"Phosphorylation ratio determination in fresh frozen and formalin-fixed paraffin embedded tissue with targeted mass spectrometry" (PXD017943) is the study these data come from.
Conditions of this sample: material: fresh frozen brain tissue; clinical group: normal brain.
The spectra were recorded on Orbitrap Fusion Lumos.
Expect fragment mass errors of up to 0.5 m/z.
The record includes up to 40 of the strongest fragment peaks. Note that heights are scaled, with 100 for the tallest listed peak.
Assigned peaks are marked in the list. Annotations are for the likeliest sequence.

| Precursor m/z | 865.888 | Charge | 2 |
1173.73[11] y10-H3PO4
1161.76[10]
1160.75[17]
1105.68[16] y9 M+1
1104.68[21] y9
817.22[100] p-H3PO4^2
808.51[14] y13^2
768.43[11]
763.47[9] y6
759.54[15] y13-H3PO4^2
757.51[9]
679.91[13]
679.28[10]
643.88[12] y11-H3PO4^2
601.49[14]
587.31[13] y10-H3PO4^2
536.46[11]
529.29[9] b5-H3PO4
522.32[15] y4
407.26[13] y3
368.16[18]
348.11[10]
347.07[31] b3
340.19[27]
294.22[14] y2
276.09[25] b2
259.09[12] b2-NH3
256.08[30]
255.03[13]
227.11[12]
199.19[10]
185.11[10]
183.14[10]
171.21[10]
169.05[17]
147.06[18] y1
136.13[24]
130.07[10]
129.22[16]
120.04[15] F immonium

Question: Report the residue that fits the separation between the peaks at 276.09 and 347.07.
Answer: The separation is 70.98, consistent with alanine (A) at residue mass 71.04.

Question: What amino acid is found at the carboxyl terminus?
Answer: K, lysine.

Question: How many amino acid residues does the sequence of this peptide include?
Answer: Peptide length = 14 residues.

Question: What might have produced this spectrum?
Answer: DC(+57.02)ALS(+79.97)PDELKDLFK 0.99